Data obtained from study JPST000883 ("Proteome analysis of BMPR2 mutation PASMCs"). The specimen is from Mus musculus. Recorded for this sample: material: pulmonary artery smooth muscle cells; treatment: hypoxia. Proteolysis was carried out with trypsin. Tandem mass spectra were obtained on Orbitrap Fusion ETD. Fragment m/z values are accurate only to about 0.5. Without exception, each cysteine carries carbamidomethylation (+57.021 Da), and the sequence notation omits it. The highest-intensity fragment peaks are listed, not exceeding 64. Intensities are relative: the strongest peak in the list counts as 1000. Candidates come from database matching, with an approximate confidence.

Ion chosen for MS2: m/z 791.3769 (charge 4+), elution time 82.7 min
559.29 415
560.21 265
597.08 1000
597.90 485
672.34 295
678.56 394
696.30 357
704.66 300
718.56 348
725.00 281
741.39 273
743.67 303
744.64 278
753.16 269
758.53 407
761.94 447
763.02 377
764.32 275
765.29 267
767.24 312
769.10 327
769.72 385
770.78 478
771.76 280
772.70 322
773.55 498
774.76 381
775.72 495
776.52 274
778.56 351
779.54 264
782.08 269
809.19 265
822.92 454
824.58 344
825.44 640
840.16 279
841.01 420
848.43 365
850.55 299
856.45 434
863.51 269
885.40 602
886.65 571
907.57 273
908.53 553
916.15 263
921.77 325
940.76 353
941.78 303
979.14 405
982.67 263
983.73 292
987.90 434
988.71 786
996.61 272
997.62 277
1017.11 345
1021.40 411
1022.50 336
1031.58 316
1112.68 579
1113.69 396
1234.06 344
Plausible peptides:
1) LGPVDMLVNCAGTSMSGKFEELEVSSFEK as its M+1 isotope (confidence 60%)
2) LGPVDMLVN[+0.9840]CAGTSMSGKFEELEVSSFEK (confidence 10%)
3) none of these (confidence 30%)
Neutral mass: 3161.478 Da (M+1 peak)
Peaks accounted for, taking the likeliest candidate: y5 (597.08) | y5 13C (597.90) | y11^2 (672.34) | y6 (696.30) | y7 or b8 (825.44) | y23^3 (850.55) | b19^2 (983.73) | y18^2 (996.61)